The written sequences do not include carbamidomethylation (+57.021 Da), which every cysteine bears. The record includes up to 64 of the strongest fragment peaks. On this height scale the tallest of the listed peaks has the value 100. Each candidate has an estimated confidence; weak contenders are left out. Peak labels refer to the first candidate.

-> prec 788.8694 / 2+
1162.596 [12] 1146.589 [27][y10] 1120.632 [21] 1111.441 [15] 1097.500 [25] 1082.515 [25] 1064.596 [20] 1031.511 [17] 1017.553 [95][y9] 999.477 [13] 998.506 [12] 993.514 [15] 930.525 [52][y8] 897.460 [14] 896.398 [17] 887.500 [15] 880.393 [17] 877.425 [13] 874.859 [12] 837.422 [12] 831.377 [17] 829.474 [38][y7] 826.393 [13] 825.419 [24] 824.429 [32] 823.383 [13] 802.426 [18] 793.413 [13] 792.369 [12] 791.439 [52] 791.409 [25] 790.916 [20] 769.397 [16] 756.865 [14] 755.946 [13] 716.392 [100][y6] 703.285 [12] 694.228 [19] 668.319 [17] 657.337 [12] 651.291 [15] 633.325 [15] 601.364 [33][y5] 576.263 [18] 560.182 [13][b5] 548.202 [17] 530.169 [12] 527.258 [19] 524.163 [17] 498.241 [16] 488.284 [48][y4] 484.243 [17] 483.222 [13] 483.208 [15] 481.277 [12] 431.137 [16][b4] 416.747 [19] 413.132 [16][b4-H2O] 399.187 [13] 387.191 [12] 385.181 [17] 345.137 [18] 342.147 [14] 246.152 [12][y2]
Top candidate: EADDESTIDILEAR
Conf.: very strong
Runners-up: none
Modifications: none
Elemental formula: C64H105N17O29
Neutral mass: 1575.724 Da

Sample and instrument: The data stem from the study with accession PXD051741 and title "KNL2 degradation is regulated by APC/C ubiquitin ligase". Sample source (organism): Arabidopsis thaliana. Sample details: extract: IgG bead affinity purification, in-gel tryptic digest. The digest was prepared with trypsin. The mass spectrometer was maXis.